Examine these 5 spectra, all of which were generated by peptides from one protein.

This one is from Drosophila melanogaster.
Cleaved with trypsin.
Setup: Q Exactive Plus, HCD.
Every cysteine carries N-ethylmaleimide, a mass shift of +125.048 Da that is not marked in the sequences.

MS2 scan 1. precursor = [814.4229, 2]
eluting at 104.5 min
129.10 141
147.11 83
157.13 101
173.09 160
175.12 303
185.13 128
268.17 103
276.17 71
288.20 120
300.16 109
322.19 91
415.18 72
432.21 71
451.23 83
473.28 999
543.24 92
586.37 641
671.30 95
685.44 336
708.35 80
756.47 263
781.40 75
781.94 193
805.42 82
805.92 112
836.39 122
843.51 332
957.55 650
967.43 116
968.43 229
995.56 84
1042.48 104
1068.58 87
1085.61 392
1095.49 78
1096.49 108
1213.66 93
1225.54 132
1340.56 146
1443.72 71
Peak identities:
| m/z | ion |
|---|---|
| 157.13 | a(2) |
| 175.12 | y(1) |
| 185.13 | b(2) |
| 288.20 | y(2) |
| 300.16 | b(3) |
| 415.18 | b(4) |
| 473.28 | y(4) |
| 543.24 | b(5) |
| 586.37 | y(5) |
| 671.30 | b(6) |
| 685.44 | y(6) |
| 756.47 | y(7) |
| 805.42 | precursor-H2O^2 |
| 805.92 | precursor-NH3^2 |
| 843.51 | y(8) |
| 957.55 | y(9) |
| 1042.48 | b(10) |
| 1068.58 | y(10)-NH3 |
| 1085.61 | y(10) |
| 1213.66 | y(11) |
| 1443.72 | y(13) |
Proposed peptide: LADDQQNSAVIGQLR (99%)

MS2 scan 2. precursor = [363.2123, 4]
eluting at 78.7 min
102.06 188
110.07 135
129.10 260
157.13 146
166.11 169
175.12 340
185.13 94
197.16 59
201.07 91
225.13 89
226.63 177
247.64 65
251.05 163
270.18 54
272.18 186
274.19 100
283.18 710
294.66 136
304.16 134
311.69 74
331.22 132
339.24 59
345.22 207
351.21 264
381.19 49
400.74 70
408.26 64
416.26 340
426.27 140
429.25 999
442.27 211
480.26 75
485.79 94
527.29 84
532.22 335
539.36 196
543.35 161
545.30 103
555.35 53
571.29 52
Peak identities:
| m/z | ion |
|---|---|
| 110.07 | imm. H |
| 166.11 | y(2)^2 |
| 175.12 | y(1) |
| 270.18 | int(VLG) |
| 294.66 | y(5)^2 |
| 331.22 | y(2) |
| 351.21 | y(6)^2 |
| 381.19 | b(3) |
| 400.74 | y(7)^2 |
| 429.25 | y(8)^2 |
| 480.26 | b(4) |
| 485.79 | y(9)^2 |
| 571.29 | y(5)-NH3 |
Proposed peptide: HKDVLGVLAADRR (99%)

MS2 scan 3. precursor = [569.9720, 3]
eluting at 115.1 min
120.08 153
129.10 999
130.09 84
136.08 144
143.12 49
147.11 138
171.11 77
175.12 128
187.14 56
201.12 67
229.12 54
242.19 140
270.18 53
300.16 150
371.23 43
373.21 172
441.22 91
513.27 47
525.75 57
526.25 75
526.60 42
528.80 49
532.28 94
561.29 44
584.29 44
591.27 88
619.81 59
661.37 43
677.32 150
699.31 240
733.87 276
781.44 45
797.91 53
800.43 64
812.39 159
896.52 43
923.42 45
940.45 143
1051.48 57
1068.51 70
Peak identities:
| m/z | ion |
|---|---|
| 175.12 | y(1) |
| 242.19 | b(2) |
| 300.16 | int(LDA) |
| 441.22 | y(3) |
| 525.75 | y(8)-H2O^2 |
| 526.25 | y(8)-NH3^2 |
| 532.28 | y(13)^3 |
| 584.29 | y(9)^2 |
| 619.81 | y(10)^2 |
| 677.32 | y(11)^2 |
| 699.31 | y(5) |
| 733.87 | y(12)^2 |
| 797.91 | y(13)^2 |
| 812.39 | y(6) |
| 896.52 | b(8) |
| 923.42 | y(7)-NH3 |
| 940.45 | y(7) |
| 1051.48 | y(8)-NH3 |
| 1068.51 | y(8) |
Proposed peptide: LKLDAVQQLEEHER (99%)

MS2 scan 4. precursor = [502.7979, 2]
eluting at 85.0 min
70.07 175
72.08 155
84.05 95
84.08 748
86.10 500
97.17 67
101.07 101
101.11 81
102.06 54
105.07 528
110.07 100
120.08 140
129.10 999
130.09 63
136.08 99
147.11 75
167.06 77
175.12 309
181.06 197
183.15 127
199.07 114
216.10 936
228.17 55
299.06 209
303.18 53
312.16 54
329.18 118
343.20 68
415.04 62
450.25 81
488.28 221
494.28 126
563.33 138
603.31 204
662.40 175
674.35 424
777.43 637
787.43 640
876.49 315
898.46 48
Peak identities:
| m/z | ion |
|---|---|
| 72.08 | imm. V |
| 84.05 | imm. Q-NH3 |
| 84.08 | imm. K-NH3 |
| 86.10 | imm. L/I |
| 101.07 | imm. Q |
| 101.11 | a(1) |
| 120.08 | imm. F |
| 175.12 | y(1) |
| 228.17 | b(2) |
| 303.18 | y(2) |
| 343.20 | b(3) |
| 450.25 | y(3) |
| 494.28 | precursor-NH3^2 |
| 563.33 | y(4) |
| 662.40 | y(5) |
| 777.43 | y(6) |
| 876.49 | y(7) |
Proposed peptide: KVDVLFQR (99%)
Probably co-isolated: SQLADALER (2+), giving b(2) 216.10, b(3) 329.18, y(4) 488.28, y(5) 603.31, y(6) 674.35, y(7) 787.43

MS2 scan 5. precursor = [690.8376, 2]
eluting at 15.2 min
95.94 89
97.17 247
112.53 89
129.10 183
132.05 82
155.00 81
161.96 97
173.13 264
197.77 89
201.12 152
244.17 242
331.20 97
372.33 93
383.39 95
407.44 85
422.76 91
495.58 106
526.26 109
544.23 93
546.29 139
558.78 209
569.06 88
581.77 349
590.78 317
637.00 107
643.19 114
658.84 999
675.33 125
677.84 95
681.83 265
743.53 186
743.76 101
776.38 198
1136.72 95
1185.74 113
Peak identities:
| m/z | ion |
|---|---|
| 129.10 | y(1)-H2O |
| 173.13 | a(2) |
| 201.12 | b(2) |
| 244.17 | y(2) |
| 331.20 | y(3) |
| 526.26 | y(10)^2 |
| 546.29 | y(6) |
| 558.78 | y(11)-CH4SO^2 |
| 581.77 | y(11)-H2O^2 |
| 590.78 | y(11)^2 |
| 658.84 | precursor-CH4SO^2 |
| 675.33 | y(7) |
| 681.83 | precursor-H2O^2 |
| 776.38 | y(8) |
Proposed peptide: TVEM[Oxidation]KTEGSASPK (99%)

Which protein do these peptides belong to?
Centrosomin (cnn, P54623).

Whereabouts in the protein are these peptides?
KVDVLFQR (651-658), LADDQQNSAVIGQLR (659-673), HKDVLGVLAADRR (717-729), LKLDAVQQLEEHER (1026-1039), TVEMKTEGSASPK (1219-1231).

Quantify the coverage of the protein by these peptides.
5% of the sequence (63 out of 1320 residues).